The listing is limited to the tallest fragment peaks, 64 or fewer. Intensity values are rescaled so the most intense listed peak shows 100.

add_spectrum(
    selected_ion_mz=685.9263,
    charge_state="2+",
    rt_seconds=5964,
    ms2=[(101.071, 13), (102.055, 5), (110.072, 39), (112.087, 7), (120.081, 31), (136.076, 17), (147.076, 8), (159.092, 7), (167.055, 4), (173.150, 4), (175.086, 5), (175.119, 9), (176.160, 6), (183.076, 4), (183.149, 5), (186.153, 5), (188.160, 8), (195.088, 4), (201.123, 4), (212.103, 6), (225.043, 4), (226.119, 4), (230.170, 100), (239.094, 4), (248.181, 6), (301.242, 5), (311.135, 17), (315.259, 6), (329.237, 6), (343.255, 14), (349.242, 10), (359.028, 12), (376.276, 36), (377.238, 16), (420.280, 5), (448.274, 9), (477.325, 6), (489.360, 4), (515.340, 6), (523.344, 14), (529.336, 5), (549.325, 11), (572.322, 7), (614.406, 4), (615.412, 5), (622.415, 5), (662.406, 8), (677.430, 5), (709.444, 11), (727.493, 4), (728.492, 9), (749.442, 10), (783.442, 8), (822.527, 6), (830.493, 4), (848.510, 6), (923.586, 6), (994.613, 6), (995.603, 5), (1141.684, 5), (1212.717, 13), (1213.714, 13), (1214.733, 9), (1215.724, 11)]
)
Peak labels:
230.170 → whole tag
376.276 → y1
120.081 → Imm-F
377.238 → b1
523.344 → y2
709.444 → y4
549.325 → b3
349.242 → a1
749.442 → b5
448.274 → b2
662.406 → b4
822.527 → y5
994.613 → y7
923.586 → y6
848.510 → b6
622.415 → y3
420.280 → a2
830.493 → b6-H2O
Putative peptide: (tmt)-FATLSVFK(tmt)
Probability correct: 0.99
Modified residues: a TMT 6/10/11-plex tag on the N-terminus and a TMT 6/10/11-plex tag on K8
Molecular formula: C61[13C]8H109N11[15N]2O15
Bonds covered: 7 of 7
Source protein: Beta-2-glycoprotein 1 (APOH, P33703)
Position in protein: 150-157
Protein's organism: Canis lupus
Neutral mass: 1369.838 Da
Order not shown by the fragments: none

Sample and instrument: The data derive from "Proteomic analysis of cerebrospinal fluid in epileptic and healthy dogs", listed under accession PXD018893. The sample is from Canis lupus familiaris. Sample details: material: cerebrospinal fluid. Digest: trypsin. Note that the instrument was Q Exactive Plus.